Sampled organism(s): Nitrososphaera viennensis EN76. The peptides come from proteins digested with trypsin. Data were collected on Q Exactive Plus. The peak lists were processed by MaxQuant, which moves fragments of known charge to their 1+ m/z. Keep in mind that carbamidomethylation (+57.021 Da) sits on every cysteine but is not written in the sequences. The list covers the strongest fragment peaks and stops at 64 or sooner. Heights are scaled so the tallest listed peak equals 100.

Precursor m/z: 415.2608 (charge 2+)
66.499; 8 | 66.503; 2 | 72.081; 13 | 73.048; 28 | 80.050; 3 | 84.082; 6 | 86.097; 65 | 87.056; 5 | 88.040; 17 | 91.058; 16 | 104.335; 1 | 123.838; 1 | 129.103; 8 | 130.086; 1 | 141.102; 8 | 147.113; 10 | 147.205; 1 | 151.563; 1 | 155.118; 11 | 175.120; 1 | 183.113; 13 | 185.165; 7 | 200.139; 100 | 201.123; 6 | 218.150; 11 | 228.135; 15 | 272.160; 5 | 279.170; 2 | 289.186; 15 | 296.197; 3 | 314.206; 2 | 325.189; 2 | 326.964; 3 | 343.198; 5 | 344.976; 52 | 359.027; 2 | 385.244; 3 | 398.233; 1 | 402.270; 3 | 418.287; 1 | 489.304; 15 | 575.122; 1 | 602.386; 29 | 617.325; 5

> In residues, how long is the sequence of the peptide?
The peptide has 8 residues.

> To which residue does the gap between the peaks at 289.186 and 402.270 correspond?
Observed difference: 113.084. Matching residue: leucine or isoleucine (L/I). Residue mass: 113.084.

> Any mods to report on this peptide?
Nope.

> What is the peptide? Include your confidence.
* NILSIAAK (0.99)

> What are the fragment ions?
| m/z | ion |
|---|---|
| 200.14 | a2 |
| 86.10 | imm(L/I) |
| 602.39 | y6 |
| 228.14 | b2 |
| 289.19 | y3 |
| 489.30 | y5 |
| 218.15 | y2 |
| 147.11 | y1 |
| 129.10 | y1-H2O |
| 201.12 | y2-NH3 |
| 84.08 | imm(K-NH3) |
| 87.06 | a1 |
| 272.16 | y3-NH3 |
| 343.20 | internal SIAA |
| 296.20 | internal ILS-H2O |
| 385.24 | y4-NH3 |
| 402.27 | y4 |
| 314.21 | internal ILS |
| 130.09 | y1-NH3 |